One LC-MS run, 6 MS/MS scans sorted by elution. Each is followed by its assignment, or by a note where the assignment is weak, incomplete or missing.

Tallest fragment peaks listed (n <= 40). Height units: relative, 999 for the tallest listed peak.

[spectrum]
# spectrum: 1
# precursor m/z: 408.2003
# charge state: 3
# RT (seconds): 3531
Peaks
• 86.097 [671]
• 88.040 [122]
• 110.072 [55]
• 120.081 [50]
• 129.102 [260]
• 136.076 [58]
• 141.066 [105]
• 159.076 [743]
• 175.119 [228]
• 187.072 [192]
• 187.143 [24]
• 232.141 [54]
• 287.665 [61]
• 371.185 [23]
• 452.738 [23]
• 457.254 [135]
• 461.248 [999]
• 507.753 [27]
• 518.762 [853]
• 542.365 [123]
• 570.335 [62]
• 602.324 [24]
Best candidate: DADYREQLGR
Confidence: 75%
Also possible: n/a
What each peak is:
86.10 → imm(L/I)
88.04 → a1
136.08 → imm(Y)
159.08 → a2
175.12 → y1
187.07 → b2
232.14 → y2
452.74 → y7-NH3²⁺
461.25 → y7²⁺
518.76 → y8²⁺
602.32 → y5

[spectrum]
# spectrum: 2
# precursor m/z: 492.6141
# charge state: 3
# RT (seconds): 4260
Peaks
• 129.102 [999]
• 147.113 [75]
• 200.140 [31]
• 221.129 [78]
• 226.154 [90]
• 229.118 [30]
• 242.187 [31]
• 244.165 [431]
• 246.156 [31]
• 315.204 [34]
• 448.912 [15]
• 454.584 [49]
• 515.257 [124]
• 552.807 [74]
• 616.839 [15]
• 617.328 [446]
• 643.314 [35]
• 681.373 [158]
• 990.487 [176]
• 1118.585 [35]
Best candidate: NTRNGSVYIVKPK
Confidence: 60%
Also possible: n/a
What each peak is:
129.10 → y1-H2O
147.11 → y1
226.15 → y2-H2O
244.17 → y2
616.84 → b11²⁺

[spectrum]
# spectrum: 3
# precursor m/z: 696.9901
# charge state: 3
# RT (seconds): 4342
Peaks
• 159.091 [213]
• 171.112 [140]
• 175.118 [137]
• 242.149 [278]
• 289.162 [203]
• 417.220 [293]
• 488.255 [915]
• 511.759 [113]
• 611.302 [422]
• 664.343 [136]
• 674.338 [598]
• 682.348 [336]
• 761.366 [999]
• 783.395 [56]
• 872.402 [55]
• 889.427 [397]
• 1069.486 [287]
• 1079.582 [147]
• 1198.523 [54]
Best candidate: unknown

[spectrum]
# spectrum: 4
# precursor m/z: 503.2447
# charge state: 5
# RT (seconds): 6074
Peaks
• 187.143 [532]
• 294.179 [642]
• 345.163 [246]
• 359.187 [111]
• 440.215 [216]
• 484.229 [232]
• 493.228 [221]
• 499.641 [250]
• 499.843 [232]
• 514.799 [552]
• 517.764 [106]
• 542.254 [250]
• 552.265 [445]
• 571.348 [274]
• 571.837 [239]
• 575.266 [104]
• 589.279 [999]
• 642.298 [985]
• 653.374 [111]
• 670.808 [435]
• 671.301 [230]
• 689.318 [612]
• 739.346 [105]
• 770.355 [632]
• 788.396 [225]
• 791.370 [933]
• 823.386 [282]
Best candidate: AMRPGEQHGVNYHFVVHEEFK selected as M+1
Confidence: 90%
Also possible: n/a
What each peak is:
294.18 → y2
345.16 → y5²⁺
359.19 → b3
493.23 → b13³⁺
499.64 → precursor-NH3⁵⁺
499.84 → precursor-NH3⁵⁺ iso1
517.76 → y8²⁺
542.25 → b14³⁺
552.27 → y4
575.27 → b15³⁺
589.28 → b11²⁺
642.30 → b6
670.81 → b12²⁺
671.30 → y5-H2O
689.32 → y5
739.35 → b13²⁺
770.36 → b7
788.40 → y6

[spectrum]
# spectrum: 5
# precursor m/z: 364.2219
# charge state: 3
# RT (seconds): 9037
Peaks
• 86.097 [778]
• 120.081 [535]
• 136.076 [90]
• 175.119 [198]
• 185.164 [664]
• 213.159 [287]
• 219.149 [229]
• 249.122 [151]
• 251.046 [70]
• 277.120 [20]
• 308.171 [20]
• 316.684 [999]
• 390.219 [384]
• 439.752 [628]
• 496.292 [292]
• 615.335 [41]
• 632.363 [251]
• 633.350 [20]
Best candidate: VLVFPFGRR
Confidence: 70%
Also possible: VIVFPFGRR (25%)
What each peak is for the leading candidate:
86.10 → imm(L/I)
120.08 → imm(F)
175.12 → y1
185.16 → a2
213.16 → b2
308.17 → y5-NH3²⁺
316.68 → y5²⁺
390.22 → y6²⁺
439.75 → y7²⁺
496.29 → y8²⁺
615.34 → y5-NH3
632.36 → y5

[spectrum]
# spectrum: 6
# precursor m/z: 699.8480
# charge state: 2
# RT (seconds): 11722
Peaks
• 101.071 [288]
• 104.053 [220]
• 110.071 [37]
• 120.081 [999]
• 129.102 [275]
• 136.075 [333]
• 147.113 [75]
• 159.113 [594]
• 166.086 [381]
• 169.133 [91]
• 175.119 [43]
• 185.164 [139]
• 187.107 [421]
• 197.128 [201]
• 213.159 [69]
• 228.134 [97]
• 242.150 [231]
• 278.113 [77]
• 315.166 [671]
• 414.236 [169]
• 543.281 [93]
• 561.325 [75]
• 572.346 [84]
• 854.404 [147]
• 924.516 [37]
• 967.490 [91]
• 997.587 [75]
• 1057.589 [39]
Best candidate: SVQVELGGYNSVF
Confidence: 85%
Also possible: n/a
What each peak is:
101.07 → imm(Q)
120.08 → imm(F)
136.08 → imm(Y)
159.11 → a2
166.09 → y1
187.11 → b2
228.13 → internal VQ
278.11 → internal YN
315.17 → b3
414.24 → b4
543.28 → b5

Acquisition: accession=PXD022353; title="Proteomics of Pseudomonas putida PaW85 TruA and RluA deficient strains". Organism(s): Pseudomonas putida KT2440. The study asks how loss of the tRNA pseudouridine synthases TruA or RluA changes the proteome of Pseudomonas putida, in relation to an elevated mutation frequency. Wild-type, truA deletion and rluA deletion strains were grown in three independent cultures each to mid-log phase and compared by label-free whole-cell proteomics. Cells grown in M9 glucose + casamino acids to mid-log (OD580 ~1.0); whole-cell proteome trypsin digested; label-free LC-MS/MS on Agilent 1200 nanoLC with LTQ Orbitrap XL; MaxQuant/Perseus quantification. The sample: strain: PaW85 (KT2440 isogenic); material: whole cells; genotype: truA deletion; medium: M9 glucose + casamino acids; time: mid-log phase. The peptides come from proteins digested with trypsin. The peptides were measured on LTQ Orbitrap XL.